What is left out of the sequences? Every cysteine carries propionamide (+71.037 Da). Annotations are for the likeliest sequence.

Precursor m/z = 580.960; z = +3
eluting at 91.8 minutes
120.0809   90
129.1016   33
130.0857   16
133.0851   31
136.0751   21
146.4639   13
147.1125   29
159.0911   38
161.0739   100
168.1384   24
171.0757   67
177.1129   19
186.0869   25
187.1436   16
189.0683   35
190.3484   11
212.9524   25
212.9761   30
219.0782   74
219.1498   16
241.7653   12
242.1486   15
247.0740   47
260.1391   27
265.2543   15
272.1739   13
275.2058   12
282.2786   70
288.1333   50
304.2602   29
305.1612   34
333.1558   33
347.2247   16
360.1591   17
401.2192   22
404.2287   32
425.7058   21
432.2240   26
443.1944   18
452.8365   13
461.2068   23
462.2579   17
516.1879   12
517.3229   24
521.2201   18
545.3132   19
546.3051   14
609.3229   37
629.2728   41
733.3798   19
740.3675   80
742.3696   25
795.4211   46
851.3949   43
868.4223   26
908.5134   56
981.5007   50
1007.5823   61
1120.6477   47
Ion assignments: immonium F (120.0809), y6+ (740.3675), a2+ (219.0782), y8+ (981.5007), b2+ (247.0740), y7-NH3+ (851.3949), b5-H2O+ (629.2728), immonium W (159.0911), y5+ (609.3229), y5++ (305.1612), y1-H2O+ (129.1016), y1+ (147.1125), y7+ (868.4223), b6-H2O+ (742.3696), b4+ (461.2068), int(ITW) (401.2192), y7-H2O++ (425.7058), b4-H2O+ (443.1944), b3+ (360.1591), y4+ (462.2579), y1-NH3+ (130.0857), y3+ (347.2247)
Sequence: DMITWILQMFDTVK
P(correct): 0.99
Mods: none; Calculated monoisotopic mass: 1739.8627 Da; Bond coverage: 10 of 13; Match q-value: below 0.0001; Source protein: E3 ubiquitin-protein ligase (UBR1, E1BIW0); Position in protein: 976-989; Measured neutral mass: 1739.858 Da

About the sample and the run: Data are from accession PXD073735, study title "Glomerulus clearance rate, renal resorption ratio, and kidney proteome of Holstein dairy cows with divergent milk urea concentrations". Sample from Bos taurus. The sample: strain: German Holstein; material: kidney cortex and medulla; medium: total mixed ration, 15% crude protein. Peptides were produced with trypsin as the protease. The instrument used was Q Exactive HF.